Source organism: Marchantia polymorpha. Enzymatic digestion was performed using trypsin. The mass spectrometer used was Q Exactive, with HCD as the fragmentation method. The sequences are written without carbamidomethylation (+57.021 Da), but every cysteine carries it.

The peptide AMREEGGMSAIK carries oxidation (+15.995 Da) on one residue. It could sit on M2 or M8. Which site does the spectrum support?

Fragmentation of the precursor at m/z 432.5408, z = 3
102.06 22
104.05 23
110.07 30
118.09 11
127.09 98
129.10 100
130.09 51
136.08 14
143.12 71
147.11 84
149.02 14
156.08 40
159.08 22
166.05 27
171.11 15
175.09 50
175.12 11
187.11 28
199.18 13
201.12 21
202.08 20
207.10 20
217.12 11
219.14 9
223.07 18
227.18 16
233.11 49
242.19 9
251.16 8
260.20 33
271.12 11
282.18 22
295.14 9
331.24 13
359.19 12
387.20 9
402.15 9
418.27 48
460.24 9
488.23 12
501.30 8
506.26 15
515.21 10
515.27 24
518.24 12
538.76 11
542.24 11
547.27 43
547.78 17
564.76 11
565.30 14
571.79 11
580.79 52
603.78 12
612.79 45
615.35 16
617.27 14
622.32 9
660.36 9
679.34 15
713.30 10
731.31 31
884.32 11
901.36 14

The modification must be on M8, not on M2, to fit y10²⁺ at 547.27, y7 at 679.34 and b7 at 731.31. M8 is the modified position, so the peptide reads AMREEGGM(+15.99)SAIK.

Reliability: near certain
Fragment ions:
ion	m/z
imm(E)	102.06
imm(M)	104.05
y1-H2O	129.10
y1-NH3	130.09
y1	147.11
a2	175.09
y4-NH3²⁺	201.12
y2-H2O	242.19
y2	260.20
y3	331.24
b3	359.19
y4	418.27
a4	460.24
b4	488.23
y5-CH4SO	501.30
y10-CH4SO²⁺	515.27
y10-NH3²⁺	538.76
y10²⁺	547.27
y5	565.30
y11-CH4SO²⁺	580.79
y11-H2O²⁺	603.78
y11²⁺	612.79
y7-CH4SO	615.35
b5	617.27
y6	622.32
y7	679.34
b7-H2O	713.30
b7	731.31